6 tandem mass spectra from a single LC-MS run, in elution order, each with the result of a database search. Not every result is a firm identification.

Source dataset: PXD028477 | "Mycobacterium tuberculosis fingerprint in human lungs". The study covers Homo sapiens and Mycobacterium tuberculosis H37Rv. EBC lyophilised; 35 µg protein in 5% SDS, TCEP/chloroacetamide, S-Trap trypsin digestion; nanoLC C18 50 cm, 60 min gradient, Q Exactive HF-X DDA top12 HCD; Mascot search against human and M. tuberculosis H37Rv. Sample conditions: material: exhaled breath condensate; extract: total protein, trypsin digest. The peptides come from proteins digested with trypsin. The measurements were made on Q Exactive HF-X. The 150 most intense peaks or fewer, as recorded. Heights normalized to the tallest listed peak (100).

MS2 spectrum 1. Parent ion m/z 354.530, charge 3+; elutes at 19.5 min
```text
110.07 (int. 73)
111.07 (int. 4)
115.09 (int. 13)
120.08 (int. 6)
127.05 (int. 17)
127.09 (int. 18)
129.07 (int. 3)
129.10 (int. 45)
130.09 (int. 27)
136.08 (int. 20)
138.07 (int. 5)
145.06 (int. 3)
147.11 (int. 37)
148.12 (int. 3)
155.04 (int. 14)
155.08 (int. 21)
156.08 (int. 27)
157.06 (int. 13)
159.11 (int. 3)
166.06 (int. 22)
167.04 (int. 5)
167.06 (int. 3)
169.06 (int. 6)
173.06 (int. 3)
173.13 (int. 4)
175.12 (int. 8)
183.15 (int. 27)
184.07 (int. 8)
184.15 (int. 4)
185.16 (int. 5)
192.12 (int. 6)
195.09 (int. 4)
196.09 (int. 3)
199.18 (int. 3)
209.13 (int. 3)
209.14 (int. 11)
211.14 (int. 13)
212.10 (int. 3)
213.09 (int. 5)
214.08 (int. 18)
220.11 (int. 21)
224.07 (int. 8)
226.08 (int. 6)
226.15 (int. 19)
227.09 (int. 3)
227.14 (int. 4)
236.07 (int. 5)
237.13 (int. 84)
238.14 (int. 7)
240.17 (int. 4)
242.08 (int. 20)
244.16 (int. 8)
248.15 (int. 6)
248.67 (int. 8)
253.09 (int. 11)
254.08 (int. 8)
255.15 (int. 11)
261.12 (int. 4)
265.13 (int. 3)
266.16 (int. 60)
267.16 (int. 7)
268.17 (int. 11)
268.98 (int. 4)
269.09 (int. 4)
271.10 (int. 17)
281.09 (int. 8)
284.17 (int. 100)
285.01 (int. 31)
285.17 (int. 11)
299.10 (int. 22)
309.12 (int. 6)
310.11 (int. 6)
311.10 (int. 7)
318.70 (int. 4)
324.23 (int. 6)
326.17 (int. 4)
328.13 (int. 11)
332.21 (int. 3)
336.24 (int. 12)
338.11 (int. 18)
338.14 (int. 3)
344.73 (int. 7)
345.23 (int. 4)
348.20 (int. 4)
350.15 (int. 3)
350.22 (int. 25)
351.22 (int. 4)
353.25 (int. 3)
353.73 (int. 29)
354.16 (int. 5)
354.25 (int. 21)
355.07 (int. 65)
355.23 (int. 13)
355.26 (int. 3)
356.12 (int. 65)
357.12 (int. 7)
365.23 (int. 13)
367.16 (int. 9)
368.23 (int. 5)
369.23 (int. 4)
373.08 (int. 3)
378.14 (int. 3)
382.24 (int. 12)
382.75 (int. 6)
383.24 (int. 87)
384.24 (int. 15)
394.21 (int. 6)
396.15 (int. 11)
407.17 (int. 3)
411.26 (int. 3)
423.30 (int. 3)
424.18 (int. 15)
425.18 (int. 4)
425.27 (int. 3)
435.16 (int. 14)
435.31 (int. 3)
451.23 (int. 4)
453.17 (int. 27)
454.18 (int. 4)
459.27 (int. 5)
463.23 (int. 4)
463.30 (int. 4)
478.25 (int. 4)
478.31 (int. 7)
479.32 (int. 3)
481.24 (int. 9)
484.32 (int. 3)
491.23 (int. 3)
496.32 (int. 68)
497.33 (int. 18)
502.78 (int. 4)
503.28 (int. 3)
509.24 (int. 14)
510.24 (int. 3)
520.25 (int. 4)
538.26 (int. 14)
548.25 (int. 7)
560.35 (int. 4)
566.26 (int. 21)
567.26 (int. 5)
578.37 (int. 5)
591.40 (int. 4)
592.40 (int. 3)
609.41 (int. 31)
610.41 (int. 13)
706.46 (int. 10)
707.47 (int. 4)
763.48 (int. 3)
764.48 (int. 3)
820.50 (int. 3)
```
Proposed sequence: GD[-18.0106]SGGPLIVHK, moderate / GDS[-18.0106]GGPLIVHK, very low
Localization is not certain.
Observed mass: 1060.568 Da
Identified fragments, assuming the first:
110.07  immonium H
111.07  immonium H M+1
127.05  a2+
127.09  GP-CO internal
129.10  y1-H2O+
130.09  y1-NH3+
145.06  SG internal
147.11  y1+
148.12  y1+ M+1
155.04  b2+
155.08  GP internal
183.15  PL-CO internal
184.15  PL-CO internal M+1
192.12  y3++
209.14  VH-CO internal
211.14  PL internal
212.10  GGP internal
214.08  a3+
224.07  b3-H2O+
237.13  VH internal
238.14  VH internal M+1
242.08  b3+
248.67  y4++
266.16  y2-H2O+
267.16  y2-H2O+ M+1
268.17  GPL internal
271.10  a4+
281.09  b4-H2O+
284.17  y2+
285.17  y2+ M+1
299.10  b4+
324.23  PLI internal
338.11  b5-H2O+
350.22  IVH internal
351.22  IVH internal M+1
365.23  y3-H2O+
382.24  y7++
382.75  y7++ M+1
383.24  y3+
384.24  y3+ M+1
423.30  PLIV internal
425.18  a6+
435.16  b6-H2O+
453.17  b6+
454.18  b6+ M+1
463.30  LIVH internal
478.31  y4-H2O+
479.32  y4-H2O+ M+1
496.32  y4+
497.33  y4+ M+1
502.78  y10++
503.28  y10++ M+1
538.26  a7+
548.25  b7-H2O+
560.35  PLIVH internal
566.26  b7+
567.26  b7+ M+1
609.41  y5+
610.41  y5+ M+1
706.46  y6+
707.47  y6+ M+1
763.48  y7+
764.48  y7+ M+1
820.50  y8+

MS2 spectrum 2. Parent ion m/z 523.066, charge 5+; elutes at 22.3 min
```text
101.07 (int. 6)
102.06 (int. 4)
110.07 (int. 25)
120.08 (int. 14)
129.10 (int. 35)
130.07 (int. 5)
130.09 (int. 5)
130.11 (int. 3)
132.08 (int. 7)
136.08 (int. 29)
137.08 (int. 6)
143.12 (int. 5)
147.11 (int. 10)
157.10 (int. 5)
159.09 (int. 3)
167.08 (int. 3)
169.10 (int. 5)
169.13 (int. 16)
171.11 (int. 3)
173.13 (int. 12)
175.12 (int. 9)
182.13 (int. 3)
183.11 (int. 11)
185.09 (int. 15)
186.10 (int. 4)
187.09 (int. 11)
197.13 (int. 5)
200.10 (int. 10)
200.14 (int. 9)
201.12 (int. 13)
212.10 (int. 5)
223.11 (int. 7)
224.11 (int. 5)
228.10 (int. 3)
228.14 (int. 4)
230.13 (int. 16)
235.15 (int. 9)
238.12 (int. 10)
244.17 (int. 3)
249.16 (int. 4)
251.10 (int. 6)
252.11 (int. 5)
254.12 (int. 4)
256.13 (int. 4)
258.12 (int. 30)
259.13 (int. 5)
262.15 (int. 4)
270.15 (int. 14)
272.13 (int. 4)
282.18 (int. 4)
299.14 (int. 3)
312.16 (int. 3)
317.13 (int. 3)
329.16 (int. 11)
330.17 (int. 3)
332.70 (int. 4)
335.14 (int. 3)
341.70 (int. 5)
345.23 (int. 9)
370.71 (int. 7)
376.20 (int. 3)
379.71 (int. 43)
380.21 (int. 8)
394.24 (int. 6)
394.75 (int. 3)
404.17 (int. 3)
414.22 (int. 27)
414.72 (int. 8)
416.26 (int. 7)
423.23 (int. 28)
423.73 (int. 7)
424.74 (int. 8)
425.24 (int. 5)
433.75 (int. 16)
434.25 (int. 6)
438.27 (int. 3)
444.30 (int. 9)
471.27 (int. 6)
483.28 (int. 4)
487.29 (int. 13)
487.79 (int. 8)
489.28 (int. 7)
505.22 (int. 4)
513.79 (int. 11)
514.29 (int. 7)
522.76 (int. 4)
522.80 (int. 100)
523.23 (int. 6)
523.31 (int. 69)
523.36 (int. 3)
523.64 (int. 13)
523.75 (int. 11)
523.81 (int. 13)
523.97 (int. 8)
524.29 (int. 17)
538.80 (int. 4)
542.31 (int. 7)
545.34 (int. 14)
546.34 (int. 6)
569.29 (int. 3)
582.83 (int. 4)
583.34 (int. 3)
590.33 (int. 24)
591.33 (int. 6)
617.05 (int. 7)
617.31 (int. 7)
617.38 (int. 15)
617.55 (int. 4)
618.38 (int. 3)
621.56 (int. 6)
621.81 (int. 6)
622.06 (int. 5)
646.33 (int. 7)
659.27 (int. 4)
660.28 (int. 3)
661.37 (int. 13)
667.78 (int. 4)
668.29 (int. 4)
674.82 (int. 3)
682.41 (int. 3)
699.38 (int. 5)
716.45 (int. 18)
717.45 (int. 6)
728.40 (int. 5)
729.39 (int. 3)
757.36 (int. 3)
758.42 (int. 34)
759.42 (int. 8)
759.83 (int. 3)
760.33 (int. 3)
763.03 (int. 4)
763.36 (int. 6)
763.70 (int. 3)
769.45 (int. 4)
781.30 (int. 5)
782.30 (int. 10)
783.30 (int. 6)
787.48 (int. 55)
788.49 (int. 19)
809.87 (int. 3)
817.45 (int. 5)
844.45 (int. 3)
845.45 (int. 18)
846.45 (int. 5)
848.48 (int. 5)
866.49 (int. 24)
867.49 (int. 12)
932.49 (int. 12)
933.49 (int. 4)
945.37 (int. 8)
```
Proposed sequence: KPVDEYKDC[+119.0041]HLAQVPSHTVVAR, high
PTMs: cysteinylation on C9 | Calculated mass: 2610.2683 Da | Observed mass: 2610.294 Da | Residues whose order the peaks leave open: K1-V3, D4-E5, Y6-H10, A12-Q13, P15-S16, V20-A21
Identified fragments:
101.07  immonium Q
102.06  immonium E
110.07  immonium H
136.08  immonium Y
137.08  immonium Y M+1
175.12  y1+
312.16  PVD internal
332.70  y6-H2O++
341.70  y6++
345.23  y3+
423.23  b4-NH3+
424.74  y8-H2O++
425.24  y8-H2O++ M+1
433.75  y8++
434.25  y8++ M+1
444.30  y4+
483.28  y9++
538.80  y10-NH3++
545.34  y5+
546.34  y5+ M+1
569.29  b5+
582.83  y11++
583.34  y11++ M+1
659.27  b10-NH3++
667.78  b10++
668.29  b10++ M+1
682.41  y6+
763.03  y19+++
763.36  y19+++ M+1
763.70  y19+++ M+2
848.48  y8-H2O+
866.49  y8+
867.49  y8+ M+1

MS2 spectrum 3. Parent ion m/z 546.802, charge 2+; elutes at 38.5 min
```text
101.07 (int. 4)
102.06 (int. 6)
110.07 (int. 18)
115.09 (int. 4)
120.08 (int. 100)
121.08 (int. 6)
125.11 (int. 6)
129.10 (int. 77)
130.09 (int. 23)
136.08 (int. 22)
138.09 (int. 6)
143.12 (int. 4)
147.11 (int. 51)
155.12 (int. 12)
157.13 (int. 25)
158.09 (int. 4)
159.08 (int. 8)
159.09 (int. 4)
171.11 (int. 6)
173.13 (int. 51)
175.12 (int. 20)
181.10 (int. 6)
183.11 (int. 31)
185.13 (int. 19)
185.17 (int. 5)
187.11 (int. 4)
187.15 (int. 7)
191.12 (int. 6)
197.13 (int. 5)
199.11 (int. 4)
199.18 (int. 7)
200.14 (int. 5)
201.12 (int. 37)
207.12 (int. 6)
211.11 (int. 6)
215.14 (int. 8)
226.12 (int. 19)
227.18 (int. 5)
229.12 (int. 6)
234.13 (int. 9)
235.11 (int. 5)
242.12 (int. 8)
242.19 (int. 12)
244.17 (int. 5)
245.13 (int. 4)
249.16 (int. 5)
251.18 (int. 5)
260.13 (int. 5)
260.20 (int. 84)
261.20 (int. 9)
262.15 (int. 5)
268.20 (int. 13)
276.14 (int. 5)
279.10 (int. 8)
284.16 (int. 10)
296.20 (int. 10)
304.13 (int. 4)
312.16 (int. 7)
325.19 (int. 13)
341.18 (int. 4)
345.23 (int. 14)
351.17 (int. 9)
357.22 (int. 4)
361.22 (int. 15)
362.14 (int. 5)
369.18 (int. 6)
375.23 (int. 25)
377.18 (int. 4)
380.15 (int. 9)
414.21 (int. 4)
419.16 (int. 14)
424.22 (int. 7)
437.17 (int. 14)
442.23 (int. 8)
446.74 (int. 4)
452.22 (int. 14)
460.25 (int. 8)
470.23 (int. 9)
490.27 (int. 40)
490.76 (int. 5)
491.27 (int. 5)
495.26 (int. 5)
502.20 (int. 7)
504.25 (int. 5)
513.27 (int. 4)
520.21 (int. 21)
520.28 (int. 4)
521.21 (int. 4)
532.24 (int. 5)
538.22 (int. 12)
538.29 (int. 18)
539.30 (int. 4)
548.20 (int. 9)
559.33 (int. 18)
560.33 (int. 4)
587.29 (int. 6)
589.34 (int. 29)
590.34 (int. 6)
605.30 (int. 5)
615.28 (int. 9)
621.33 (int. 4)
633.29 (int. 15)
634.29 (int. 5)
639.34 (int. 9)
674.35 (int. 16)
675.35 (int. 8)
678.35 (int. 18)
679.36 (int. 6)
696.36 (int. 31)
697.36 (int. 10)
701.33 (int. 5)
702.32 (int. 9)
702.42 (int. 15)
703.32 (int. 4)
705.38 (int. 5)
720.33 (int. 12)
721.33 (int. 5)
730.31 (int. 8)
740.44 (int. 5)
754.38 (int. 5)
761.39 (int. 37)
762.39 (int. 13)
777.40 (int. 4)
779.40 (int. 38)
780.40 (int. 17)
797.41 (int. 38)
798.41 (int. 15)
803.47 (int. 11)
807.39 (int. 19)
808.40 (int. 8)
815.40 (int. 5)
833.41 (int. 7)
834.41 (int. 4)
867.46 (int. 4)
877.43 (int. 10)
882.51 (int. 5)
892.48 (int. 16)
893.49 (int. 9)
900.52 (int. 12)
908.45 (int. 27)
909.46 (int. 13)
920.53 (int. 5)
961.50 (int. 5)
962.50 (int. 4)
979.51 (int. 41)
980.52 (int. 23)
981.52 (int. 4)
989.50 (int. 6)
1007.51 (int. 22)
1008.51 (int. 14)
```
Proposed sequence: LSIT[-18.0106]GTYDLK, high
PTMs: dehydration on T4 | Calculated mass: 1091.5863 Da | Observed mass: 1091.589 Da | Residues whose order the peaks leave open: none
Identified fragments:
129.10  y1-H2O+
130.09  y1-NH3+
136.08  immonium Y
147.11  y1+
173.13  a2+
183.11  b2-H2O+
201.12  b2+
242.12  T[-18.0106]GT internal
242.19  y2-H2O+
260.20  y2+
261.20  y2+ M+1
284.16  SIT[-18.0106] internal
296.20  b3-H2O+
341.18  SIT[-18.0106]G internal
357.22  y3-H2O+
362.14  TYD-H2O internal
375.23  y3+
380.15  TYD internal
437.17  GTYD internal
446.74  y8++
490.27  y9++
490.76  y9++ M+1
491.27  y9++ M+2
520.28  y4-H2O+
538.29  y4+
539.30  y4+ M+1
621.33  y5-H2O+
639.34  y5+
678.35  y6-H2O+
679.36  y6-H2O+ M+1
696.36  y6+
697.36  y6+ M+1
761.39  y7-H2O+
762.39  y7-H2O+ M+1
779.40  y7+
780.40  y7+ M+1
815.40  b8-H2O+
833.41  b8+
834.41  b8+ M+1
892.48  y8+
893.49  y8+ M+1
961.50  y9-H2O+
962.50  y9-H2O+ M+1
979.51  y9+
980.52  y9+ M+1
981.52  y9+ M+2

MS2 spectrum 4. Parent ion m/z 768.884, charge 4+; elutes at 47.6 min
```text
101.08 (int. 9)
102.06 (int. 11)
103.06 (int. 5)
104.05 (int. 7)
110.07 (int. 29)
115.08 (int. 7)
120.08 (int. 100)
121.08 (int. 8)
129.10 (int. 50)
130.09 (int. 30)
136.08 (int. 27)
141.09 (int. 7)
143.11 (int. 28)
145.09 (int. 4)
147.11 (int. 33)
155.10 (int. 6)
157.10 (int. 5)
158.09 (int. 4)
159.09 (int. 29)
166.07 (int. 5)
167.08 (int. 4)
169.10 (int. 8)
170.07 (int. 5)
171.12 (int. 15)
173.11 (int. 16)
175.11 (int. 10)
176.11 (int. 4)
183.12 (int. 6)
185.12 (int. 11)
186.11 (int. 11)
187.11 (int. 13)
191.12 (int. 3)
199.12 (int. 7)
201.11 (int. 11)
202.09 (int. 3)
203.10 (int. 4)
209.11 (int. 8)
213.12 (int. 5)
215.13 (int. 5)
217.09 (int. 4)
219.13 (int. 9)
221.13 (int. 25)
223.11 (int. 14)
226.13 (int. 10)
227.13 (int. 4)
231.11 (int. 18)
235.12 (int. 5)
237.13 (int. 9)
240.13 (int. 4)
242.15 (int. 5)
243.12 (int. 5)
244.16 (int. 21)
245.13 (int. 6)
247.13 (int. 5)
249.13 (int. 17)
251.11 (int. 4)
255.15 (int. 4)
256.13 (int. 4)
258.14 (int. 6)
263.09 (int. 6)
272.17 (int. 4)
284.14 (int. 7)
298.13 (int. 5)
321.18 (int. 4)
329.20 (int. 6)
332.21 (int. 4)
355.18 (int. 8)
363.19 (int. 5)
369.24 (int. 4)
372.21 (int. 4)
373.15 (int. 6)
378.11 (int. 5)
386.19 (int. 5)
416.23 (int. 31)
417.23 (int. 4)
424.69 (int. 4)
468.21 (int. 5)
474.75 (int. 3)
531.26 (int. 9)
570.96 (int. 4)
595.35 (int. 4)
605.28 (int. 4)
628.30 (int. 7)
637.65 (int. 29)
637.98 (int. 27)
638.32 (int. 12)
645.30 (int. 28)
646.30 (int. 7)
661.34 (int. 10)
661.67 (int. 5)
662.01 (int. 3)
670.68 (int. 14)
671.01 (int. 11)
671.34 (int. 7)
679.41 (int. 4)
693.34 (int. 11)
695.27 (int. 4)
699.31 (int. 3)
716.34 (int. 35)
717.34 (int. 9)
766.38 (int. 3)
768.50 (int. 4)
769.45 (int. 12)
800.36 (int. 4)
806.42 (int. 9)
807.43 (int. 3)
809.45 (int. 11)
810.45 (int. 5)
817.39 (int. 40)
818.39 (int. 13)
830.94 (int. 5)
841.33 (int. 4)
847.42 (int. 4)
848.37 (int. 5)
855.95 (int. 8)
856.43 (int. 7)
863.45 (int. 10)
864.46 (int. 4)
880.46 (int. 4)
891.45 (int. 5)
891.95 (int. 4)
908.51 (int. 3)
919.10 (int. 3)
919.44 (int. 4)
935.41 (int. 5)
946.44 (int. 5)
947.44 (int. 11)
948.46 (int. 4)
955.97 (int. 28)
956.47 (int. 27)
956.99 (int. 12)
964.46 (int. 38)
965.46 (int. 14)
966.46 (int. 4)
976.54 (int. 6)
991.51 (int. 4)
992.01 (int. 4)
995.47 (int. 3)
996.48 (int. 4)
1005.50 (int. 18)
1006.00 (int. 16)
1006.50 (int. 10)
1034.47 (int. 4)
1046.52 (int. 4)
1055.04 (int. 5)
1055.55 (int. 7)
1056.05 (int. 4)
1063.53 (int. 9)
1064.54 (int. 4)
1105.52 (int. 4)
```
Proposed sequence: SYWK[+57.0215]ALGISPFHEHAEVVFTANDSGPR, moderate / [+57.0215]-SYWKALGISPFHEHAEVVFTANDSGPR, very low
Localization is not certain.
Observed mass: 3071.507 Da
Identified fragments, assuming the first:
102.06  immonium E
110.07  immonium H
120.08  immonium F
121.08  immonium F M+1
136.08  immonium Y
158.09  y1-NH3+
159.09  immonium W
223.11  a2+
255.15  y2-NH3+
272.17  y2+
329.20  y3+
372.21  WK[+57.0215] internal
416.23  y4+
417.23  y4+ M+1
531.26  y5+
570.96  b14+++
605.28  b4-NH3+
637.65  b16+++
637.98  b16+++ M+1
638.32  b16+++ M+2
645.30  y6+
646.30  y6+ M+1
670.68  b17+++
671.01  b17+++ M+1
671.34  b17+++ M+2
693.34  b5+
699.31  y7-NH3+
716.34  y7+
717.34  y7+ M+1
800.36  y8-NH3+
806.42  b6+
817.39  y8+
818.39  y8+ M+1
847.42  b14-NH3++
863.45  b7+
864.46  b7+ M+1
891.45  b15++
891.95  b15++ M+1
946.44  y9-H2O+
955.97  b16++
956.47  b16++ M+1
964.46  y9+
965.46  y9+ M+1
966.46  y9+ M+2
976.54  b8+
1005.50  b17++
1006.00  b17++ M+1
1006.50  b17++ M+2
1055.04  b18++
1055.55  b18++ M+1
1056.05  b18++ M+2
1063.53  y10+
1064.54  y10+ M+1

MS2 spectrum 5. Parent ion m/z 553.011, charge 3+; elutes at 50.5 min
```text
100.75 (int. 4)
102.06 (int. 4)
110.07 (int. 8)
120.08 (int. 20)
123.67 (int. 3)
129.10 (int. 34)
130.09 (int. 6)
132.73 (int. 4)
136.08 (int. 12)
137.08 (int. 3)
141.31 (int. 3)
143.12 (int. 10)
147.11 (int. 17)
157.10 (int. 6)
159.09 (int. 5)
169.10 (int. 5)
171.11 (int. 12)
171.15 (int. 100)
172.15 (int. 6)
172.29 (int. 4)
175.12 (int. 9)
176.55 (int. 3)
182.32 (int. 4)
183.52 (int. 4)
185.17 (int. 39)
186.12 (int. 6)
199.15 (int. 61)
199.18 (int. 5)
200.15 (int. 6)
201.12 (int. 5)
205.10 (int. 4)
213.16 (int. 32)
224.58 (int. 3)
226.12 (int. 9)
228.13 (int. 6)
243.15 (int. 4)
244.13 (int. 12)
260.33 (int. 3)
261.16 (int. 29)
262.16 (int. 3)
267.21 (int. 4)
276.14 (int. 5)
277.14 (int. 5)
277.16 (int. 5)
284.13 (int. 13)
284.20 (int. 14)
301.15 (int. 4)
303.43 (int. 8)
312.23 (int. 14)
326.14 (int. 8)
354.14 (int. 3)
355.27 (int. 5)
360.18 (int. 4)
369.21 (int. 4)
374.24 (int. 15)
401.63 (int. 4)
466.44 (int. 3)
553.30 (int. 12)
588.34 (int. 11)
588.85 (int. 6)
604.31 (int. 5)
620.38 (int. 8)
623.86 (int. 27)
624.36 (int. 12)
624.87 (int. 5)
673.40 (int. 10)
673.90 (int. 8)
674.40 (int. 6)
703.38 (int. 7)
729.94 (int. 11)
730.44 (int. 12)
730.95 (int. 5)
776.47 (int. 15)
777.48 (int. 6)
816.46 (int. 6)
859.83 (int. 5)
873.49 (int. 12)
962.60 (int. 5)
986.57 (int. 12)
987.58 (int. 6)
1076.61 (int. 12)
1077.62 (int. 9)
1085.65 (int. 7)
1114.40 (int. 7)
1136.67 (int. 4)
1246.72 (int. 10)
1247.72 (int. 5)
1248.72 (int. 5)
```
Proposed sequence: VVLVAVDK[+57.0215]GVFVLNK, moderate / VVLVAVD[+57.0215]KGVFVLNK, very low
Localization is not certain.
Observed mass: 1656.011 Da
Identified fragments, assuming the first:
120.08  immonium F
129.10  y1-H2O+
130.09  y1-NH3+
143.12  VA-CO internal
147.11  y1+
157.10  GV internal
171.11  VA internal
171.15  a2+
172.15  a2+ M+1
185.17  VL-CO internal
199.15  b2+
200.15  b2+ M+1
213.16  VL internal
228.13  LN internal
243.15  y2-H2O+
244.13  y2-NH3+
261.16  y2+
262.16  y2+ M+1
284.20  LVA internal
301.15  DK[+57.0215] internal
312.23  b3+
374.24  y3+
588.34  y10++
588.85  y10++ M+1
620.38  y5+
623.86  y11++
624.36  y11++ M+1
624.87  y11++ M+2
673.40  y12++
673.90  y12++ M+1
674.40  y12++ M+2
729.94  y13++
730.44  y13++ M+1
730.95  y13++ M+2
776.47  y7+
777.48  y7+ M+1
1076.61  y9+
1077.62  y9+ M+1
1246.72  y11+
1247.72  y11+ M+1
1248.72  y11+ M+2

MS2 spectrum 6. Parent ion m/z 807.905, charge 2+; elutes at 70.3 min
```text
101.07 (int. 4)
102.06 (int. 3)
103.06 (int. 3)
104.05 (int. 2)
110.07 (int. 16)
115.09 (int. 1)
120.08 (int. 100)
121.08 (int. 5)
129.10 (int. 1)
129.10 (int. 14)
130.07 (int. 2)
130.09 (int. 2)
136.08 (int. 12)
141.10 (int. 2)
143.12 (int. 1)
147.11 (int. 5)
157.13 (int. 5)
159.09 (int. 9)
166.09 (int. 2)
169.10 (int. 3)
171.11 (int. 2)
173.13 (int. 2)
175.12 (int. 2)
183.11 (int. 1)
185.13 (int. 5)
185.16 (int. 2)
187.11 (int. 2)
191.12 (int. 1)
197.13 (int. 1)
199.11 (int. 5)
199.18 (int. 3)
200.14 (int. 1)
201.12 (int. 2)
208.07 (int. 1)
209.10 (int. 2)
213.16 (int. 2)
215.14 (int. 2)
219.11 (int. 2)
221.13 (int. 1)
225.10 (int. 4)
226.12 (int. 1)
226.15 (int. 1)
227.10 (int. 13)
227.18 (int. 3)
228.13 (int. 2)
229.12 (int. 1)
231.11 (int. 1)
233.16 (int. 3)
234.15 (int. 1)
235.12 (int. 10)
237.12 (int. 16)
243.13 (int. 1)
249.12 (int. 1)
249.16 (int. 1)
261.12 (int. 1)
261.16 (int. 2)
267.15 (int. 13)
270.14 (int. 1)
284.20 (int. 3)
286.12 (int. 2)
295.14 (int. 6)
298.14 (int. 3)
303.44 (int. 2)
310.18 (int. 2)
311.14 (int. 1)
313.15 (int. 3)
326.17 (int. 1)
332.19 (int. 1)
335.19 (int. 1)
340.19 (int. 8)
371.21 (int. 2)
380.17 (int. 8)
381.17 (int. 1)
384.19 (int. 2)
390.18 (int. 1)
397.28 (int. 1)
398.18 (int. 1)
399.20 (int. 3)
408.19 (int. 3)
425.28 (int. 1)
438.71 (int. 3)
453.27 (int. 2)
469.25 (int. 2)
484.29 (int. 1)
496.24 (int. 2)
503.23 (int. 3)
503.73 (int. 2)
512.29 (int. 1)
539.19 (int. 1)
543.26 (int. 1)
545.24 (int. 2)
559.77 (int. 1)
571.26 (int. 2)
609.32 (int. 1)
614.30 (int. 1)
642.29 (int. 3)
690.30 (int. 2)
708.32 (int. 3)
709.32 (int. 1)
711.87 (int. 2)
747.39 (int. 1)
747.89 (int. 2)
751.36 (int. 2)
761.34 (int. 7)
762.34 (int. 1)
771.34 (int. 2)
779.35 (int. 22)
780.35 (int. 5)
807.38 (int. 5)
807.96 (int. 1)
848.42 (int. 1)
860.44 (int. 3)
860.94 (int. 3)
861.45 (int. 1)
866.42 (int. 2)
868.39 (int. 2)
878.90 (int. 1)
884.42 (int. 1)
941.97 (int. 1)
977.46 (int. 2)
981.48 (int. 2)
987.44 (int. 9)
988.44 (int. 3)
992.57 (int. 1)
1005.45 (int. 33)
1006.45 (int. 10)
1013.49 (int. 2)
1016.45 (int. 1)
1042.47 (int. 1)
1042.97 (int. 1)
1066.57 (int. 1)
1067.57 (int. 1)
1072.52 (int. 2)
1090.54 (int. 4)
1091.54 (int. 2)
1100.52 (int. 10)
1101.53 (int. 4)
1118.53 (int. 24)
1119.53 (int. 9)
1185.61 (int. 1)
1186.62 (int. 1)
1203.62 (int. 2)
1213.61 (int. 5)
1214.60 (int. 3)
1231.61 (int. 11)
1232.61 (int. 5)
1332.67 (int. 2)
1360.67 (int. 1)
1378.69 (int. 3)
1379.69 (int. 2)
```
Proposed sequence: HPYFYAPELLFFA, very high
PTMs: none | Calculated mass: 1613.7919 Da | Observed mass: 1613.795 Da | Residues whose order the peaks leave open: H1-P2, F4-Y5, F12-A13
Identified fragments:
102.06  immonium E
110.07  immonium H
120.08  immonium F
121.08  immonium F M+1
136.08  immonium Y
141.10  AP-CO internal
169.10  AP internal
199.11  PE-CO internal
199.18  LL-CO internal
215.14  EL-CO internal
219.11  y2-H2O+
227.10  PE internal
227.18  LL internal
233.16  LF-CO internal
235.12  b2+
237.12  y2+
243.13  EL internal
261.12  PY internal
261.16  LF internal
267.15  FF-CO internal
295.14  FF internal
298.14  APE internal
311.14  YF internal
340.19  PEL internal
380.17  b3-H2O+
381.17  b3-H2O+ M+1
384.19  y3+
390.18  b6++
398.18  b3+
408.19  PYF internal
438.71  b7++
453.27  PELL internal
503.23  b8++
503.73  b8++ M+1
559.77  b9++
571.26  PYFY internal
642.29  PYFYA internal
690.30  b5-H2O+
708.32  b5+
709.32  b5+ M+1
751.36  a6+
761.34  b6-H2O+
762.34  b6-H2O+ M+1
779.35  b6+
780.35  b6+ M+1
977.46  a8+
987.44  b8-H2O+
988.44  b8-H2O+ M+1
1005.45  b8+
1006.45  b8+ M+1
1090.54  a9+
1091.54  a9+ M+1
1100.52  b9-H2O+
1101.53  b9-H2O+ M+1
1118.53  b9+
1119.53  b9+ M+1
1203.62  a10+
1213.61  b10-H2O+
1214.60  b10-H2O+ M+1
1231.61  b10+
1232.61  b10+ M+1
1360.67  b11-H2O+
1378.69  b11+
1379.69  b11+ M+1